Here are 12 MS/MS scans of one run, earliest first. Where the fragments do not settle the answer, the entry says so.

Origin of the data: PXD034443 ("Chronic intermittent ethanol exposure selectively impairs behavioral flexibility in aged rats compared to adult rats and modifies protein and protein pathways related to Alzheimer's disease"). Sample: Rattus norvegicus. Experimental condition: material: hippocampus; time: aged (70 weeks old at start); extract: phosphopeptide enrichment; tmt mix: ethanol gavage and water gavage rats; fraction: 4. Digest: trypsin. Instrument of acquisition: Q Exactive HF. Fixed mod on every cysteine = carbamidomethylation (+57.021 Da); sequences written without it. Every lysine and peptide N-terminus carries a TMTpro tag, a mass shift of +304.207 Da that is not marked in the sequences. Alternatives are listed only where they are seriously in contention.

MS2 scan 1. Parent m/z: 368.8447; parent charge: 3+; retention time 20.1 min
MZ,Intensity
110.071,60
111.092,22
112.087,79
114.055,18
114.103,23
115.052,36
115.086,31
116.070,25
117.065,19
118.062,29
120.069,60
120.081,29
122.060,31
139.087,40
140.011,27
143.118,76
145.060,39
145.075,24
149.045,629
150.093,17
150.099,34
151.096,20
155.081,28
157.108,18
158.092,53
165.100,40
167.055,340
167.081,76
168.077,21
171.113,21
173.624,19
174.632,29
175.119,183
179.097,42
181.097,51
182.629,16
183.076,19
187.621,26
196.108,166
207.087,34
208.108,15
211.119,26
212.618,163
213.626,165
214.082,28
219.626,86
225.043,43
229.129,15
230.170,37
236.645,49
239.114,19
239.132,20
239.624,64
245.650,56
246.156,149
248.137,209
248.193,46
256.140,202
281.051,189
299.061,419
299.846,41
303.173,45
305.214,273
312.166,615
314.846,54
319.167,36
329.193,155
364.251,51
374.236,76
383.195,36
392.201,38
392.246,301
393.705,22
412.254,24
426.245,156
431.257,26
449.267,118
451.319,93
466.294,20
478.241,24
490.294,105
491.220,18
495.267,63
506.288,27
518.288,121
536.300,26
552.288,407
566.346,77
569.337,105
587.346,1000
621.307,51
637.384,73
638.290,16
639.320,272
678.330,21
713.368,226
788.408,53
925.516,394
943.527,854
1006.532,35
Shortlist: unassigned

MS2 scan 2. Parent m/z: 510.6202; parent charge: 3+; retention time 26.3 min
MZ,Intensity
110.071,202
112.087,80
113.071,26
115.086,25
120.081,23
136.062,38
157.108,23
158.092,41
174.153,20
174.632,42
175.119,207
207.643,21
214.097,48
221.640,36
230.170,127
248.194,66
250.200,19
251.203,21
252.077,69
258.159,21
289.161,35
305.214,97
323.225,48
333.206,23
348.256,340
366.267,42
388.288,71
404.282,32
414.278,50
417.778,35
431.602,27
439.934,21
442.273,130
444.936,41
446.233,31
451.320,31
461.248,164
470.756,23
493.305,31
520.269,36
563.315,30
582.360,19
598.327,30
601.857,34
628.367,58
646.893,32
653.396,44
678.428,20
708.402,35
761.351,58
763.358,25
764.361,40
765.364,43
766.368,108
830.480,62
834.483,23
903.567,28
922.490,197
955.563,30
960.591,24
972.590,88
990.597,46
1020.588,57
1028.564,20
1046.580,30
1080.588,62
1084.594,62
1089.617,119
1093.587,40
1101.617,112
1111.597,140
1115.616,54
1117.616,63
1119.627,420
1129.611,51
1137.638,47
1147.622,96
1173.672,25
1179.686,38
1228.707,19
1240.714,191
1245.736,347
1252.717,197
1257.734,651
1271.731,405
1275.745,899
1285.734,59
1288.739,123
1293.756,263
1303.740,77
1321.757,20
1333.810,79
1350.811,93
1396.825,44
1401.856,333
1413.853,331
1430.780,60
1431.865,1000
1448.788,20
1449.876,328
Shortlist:
  HSS[+79.9663]LKNR (low, 45%)
  HS[+79.9663]SLKNR (very low, 25%)
  something unlisted (very low, 30%)
The fragments leave the site open.
What each peak is under the best match: 175.119 y1, 289.161 y2, 417.778 y4++, 442.273 b1, 221.640 b1++, 157.108 y1-H2O, 158.092 y1-NH3, 903.567 y5-H3PO4, 990.597 y6-H3PO4, 598.327 b3-H3PO4, 414.278 a1, 110.071 imm H, 112.087 imm R-NH3, 305.214 intact tag

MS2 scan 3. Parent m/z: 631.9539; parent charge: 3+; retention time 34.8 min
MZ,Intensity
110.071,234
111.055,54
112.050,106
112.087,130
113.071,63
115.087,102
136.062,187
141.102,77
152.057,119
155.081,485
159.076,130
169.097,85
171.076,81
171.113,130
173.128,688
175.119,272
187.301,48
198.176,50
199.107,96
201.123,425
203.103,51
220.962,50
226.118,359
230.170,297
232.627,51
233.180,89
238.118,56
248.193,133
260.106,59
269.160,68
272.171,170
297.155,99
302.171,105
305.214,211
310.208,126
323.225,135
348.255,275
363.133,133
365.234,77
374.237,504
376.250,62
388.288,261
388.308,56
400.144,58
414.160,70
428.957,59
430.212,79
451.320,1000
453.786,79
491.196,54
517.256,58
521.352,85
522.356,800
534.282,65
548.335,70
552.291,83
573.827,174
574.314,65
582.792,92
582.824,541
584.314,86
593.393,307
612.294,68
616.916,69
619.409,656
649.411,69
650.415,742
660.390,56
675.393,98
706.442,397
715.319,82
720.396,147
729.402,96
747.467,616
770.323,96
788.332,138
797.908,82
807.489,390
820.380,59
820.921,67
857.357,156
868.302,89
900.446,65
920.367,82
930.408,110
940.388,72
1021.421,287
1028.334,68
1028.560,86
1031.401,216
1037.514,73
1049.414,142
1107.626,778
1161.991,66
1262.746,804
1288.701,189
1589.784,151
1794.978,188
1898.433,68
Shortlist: no confident match

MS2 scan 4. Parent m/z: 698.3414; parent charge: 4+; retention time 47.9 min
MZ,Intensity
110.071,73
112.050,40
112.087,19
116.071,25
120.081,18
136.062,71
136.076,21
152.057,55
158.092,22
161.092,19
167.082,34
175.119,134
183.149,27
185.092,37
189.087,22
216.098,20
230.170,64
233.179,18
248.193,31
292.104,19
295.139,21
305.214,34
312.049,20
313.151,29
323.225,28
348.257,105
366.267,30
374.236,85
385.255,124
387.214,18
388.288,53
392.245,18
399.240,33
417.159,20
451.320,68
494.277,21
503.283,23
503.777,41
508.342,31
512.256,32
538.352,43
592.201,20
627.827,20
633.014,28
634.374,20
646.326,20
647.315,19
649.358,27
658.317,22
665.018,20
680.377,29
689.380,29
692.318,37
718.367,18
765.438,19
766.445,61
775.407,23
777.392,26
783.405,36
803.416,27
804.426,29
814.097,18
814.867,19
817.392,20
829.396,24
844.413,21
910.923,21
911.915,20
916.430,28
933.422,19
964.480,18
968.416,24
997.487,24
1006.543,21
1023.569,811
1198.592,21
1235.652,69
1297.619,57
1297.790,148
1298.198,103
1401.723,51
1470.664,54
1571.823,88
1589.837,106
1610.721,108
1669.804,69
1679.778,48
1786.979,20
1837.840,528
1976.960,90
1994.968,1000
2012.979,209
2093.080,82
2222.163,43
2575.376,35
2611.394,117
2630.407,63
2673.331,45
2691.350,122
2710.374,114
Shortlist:
  S[+79.9663]PITTNHRPS[+79.9663]PDPEQQRPLR (low, 45%)
  SPIT[+79.9663]TNHRPS[+79.9663]PDPEQQRPLR (very low, 30%)
  SPITT[+79.9663]NHRPS[+79.9663]PDPEQQRPLR (very low, 10%)
The fragments leave the site open.
What each peak is under the best match: 175.119 y1, 385.255 y3, 399.240 y6++, 1023.569 y8, 1235.652 y10, 646.326 b8++, 158.092 y1-NH3, 1006.543 y8-NH3, 503.283 y8-H2O++, 503.777 y8-NH3++, 1401.723 y12-H3PO4, 1669.804 b12-H3PO4, 110.071 imm H, 112.087 imm R-NH3, 305.214 intact tag

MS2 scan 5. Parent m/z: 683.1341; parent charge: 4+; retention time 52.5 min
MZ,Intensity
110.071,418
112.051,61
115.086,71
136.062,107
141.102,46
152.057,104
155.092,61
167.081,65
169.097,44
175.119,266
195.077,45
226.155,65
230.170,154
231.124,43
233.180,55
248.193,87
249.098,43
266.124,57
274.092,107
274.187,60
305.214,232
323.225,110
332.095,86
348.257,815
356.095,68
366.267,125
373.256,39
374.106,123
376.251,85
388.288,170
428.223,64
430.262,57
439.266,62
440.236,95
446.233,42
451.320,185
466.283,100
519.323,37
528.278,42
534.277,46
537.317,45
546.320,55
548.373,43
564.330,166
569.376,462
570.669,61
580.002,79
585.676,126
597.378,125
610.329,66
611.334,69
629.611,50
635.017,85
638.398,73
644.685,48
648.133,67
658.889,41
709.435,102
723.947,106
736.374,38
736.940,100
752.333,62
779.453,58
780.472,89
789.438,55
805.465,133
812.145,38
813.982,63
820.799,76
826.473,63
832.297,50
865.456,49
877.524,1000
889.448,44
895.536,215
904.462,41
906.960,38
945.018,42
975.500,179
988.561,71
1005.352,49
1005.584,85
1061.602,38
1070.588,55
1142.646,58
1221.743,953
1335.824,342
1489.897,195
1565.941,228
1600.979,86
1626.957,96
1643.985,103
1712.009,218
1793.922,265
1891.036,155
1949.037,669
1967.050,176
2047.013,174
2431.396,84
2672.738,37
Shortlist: unknown

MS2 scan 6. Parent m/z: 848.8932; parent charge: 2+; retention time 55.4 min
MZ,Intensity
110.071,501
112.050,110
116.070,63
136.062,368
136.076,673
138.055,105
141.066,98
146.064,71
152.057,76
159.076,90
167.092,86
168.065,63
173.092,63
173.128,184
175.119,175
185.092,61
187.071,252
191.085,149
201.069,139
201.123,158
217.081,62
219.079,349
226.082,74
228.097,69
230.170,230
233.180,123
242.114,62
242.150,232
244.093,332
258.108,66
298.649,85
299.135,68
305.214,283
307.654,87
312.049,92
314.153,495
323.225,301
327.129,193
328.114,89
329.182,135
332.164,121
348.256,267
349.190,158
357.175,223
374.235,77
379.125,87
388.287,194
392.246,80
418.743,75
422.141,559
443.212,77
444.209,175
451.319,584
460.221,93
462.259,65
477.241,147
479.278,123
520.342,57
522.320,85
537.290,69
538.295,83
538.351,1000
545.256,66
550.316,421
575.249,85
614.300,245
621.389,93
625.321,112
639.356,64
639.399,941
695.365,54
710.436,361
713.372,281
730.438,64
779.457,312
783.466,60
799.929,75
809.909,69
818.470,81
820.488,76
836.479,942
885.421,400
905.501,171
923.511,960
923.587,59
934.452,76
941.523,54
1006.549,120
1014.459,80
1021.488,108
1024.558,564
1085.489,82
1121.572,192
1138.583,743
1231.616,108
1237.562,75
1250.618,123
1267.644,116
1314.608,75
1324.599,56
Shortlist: unassigned

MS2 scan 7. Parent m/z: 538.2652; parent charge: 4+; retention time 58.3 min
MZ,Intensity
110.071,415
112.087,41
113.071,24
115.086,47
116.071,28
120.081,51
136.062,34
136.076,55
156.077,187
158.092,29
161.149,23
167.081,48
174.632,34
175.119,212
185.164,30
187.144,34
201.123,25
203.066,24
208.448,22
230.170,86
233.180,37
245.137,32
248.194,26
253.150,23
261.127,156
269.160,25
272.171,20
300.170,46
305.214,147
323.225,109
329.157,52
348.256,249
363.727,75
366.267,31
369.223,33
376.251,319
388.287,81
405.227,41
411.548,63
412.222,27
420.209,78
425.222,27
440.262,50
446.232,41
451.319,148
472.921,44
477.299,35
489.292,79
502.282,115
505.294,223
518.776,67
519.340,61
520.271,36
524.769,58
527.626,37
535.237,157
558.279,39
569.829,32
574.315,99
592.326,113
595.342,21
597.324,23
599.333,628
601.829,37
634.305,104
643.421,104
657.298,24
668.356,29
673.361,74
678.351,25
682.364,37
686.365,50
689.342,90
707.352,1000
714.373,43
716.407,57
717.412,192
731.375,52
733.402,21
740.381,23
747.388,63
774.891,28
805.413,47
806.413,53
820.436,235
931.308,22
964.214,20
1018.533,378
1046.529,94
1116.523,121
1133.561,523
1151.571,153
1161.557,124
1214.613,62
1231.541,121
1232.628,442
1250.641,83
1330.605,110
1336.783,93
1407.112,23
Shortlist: none found

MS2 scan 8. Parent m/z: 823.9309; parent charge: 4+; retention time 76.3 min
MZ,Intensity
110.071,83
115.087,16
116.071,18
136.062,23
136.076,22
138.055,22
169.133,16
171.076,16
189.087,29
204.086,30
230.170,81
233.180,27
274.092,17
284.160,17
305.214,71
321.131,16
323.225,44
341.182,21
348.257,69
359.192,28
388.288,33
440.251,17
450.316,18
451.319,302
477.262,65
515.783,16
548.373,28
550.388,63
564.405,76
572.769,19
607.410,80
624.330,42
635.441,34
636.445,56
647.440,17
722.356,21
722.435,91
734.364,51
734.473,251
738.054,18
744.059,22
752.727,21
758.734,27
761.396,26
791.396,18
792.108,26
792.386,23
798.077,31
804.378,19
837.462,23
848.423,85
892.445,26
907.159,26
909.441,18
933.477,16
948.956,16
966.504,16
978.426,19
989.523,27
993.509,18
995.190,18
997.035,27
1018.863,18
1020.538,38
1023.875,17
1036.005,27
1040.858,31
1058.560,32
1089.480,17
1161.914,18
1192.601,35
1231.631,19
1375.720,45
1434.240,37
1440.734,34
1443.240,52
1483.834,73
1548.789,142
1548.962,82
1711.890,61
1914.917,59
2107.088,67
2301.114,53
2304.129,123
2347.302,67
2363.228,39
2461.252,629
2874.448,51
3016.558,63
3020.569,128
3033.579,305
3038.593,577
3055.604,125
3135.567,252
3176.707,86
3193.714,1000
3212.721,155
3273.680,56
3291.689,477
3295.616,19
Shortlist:
  GDFHSPIVLGRPPNAEDRES[+79.9663]PSVK (fairly high, 90%)
Theoretical neutral mass: 3291.6898 Da | Mass error: +1.4 ppm | Backbone bonds with an ion: 11 of 23
What each peak is: 451.319 y1, 550.388 y2, 734.473 y4, 477.262 b2, 624.330 b3, 761.396 b4, 848.423 b5, 1058.560 b7, 1483.834 b11, 2107.088 b17, 798.077 b19+++, 1711.890 y13-H3PO4, 2347.302 y19-H3PO4, 2461.252 b20-H3PO4, 284.160 int(PSV), 110.071 imm H, 305.214 intact tag

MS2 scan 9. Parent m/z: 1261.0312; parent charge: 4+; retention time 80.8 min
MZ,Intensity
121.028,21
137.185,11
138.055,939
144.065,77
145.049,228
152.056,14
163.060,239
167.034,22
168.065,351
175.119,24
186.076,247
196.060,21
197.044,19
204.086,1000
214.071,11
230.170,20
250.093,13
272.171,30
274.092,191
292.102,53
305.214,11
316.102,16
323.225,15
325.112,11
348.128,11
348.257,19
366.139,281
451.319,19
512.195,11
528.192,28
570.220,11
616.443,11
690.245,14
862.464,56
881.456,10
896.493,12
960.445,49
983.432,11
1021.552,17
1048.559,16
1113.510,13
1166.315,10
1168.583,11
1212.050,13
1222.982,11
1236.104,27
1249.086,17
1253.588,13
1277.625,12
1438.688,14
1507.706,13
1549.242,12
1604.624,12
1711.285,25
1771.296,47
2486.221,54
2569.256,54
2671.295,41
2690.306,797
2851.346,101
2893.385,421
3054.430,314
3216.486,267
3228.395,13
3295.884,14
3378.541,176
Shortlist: unknown

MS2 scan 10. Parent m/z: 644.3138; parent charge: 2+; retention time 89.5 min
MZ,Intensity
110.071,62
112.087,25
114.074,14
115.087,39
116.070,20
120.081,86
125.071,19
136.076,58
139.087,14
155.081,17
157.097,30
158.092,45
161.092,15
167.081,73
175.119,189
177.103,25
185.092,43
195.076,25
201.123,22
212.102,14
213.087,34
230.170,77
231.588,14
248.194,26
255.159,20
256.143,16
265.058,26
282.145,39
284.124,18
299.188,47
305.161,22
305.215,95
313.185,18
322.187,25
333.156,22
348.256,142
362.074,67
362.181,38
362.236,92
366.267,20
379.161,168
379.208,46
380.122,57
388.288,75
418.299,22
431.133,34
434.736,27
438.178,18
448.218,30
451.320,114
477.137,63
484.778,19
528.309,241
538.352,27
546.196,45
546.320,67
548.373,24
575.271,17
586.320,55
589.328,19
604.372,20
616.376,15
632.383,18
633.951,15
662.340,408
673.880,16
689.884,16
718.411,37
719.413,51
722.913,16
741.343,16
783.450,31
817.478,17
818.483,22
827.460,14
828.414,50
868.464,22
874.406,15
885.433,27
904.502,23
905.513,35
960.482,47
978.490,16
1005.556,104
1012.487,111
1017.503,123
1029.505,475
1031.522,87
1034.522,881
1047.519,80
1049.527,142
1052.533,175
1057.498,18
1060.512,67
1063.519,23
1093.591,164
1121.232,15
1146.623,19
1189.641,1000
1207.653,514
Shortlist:
  GPS[+79.9663]PWGFR (medium, 80%)
  something unlisted (very low, 20%)
What each peak is: 175.119 y1, 322.187 y2, 379.208 y3, 662.340 y5, 362.236 b1, 158.092 y1-NH3, 305.161 y2-NH3, 362.181 y3-NH3, 828.414 y7-H3PO4, 528.309 b3-H3PO4, 868.464 b6-H3PO4, 112.087 imm R-NH3, 120.081 imm F, 305.215 intact tag

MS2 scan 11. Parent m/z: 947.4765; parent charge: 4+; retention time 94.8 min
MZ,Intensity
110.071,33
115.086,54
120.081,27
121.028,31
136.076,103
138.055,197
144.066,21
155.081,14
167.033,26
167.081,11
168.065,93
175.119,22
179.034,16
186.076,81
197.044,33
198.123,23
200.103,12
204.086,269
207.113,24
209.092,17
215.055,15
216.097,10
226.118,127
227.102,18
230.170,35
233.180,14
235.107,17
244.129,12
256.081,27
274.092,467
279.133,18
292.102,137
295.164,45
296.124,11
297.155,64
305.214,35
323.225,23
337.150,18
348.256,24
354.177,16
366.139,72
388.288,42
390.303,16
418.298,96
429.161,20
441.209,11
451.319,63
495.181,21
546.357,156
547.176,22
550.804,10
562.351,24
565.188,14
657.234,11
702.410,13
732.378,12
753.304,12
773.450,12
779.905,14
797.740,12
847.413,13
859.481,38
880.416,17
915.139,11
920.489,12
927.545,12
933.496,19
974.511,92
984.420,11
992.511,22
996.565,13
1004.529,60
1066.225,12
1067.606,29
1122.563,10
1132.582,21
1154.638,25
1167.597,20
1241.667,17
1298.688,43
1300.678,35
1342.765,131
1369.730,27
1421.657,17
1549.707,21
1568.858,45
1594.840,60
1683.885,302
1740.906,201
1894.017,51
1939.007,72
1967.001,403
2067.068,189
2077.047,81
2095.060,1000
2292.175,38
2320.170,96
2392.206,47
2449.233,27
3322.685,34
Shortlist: unassigned

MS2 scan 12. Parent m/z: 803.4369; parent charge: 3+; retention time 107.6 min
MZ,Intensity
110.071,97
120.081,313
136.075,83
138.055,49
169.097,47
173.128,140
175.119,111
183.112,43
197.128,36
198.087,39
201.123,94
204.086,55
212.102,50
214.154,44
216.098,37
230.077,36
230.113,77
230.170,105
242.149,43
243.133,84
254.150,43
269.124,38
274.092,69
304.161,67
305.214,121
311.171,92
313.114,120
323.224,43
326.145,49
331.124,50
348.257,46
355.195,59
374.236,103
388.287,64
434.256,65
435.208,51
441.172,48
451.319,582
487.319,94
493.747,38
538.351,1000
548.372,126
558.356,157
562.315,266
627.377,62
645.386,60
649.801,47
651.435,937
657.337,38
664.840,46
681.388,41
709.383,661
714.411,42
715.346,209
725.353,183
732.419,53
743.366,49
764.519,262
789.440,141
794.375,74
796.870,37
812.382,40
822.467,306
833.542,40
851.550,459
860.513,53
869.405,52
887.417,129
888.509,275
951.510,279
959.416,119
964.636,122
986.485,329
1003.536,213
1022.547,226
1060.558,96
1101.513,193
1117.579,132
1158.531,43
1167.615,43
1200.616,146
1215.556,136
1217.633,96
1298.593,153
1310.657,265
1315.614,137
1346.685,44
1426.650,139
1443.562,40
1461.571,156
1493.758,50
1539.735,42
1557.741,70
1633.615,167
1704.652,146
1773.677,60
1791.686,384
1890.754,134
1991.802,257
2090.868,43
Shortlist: no confident match